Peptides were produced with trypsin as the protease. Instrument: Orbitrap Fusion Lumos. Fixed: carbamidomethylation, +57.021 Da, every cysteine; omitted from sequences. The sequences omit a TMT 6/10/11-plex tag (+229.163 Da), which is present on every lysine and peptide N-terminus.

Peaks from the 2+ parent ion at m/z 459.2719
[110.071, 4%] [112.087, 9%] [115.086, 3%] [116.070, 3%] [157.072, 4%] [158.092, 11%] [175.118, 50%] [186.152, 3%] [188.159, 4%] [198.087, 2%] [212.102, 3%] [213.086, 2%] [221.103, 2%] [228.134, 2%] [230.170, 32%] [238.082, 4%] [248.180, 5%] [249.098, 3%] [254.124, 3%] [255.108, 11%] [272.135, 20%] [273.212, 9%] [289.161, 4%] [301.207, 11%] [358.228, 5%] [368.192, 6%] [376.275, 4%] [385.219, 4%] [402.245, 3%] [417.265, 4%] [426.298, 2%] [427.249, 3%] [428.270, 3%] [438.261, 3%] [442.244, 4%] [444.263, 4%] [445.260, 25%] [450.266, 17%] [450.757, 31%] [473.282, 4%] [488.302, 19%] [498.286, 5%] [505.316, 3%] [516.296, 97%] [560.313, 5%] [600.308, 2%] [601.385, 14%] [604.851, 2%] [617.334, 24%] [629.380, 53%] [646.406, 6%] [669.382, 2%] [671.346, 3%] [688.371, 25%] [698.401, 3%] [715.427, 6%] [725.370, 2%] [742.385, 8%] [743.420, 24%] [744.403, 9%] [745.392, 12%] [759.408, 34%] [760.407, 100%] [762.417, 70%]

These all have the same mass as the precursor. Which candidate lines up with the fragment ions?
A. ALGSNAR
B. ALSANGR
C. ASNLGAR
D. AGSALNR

It is D, AGSALNR. Matches (b and y ions) = 4 for A, 4 for B, 4 for C and 12 for D.

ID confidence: 0.99
Peak identities:
175.12	y1
289.16	y2
402.25	y3
473.28	y4
560.31	y5
617.33	y6
301.21	b1
358.23	b2
445.26	b3
516.30	b4
629.38	b5
743.42	b6
158.09	y1-NH3
272.14	y2-NH3
385.22	y3-NH3
600.31	y6-NH3
427.25	b3-H2O
498.29	b4-H2O
273.21	a1
417.27	a3
488.30	a4
601.39	a5
715.43	a6
450.27	p-H2O^2
450.76	p-NH3^2
228.13	int LN
112.09	immonium R-NH3
230.17	intact tag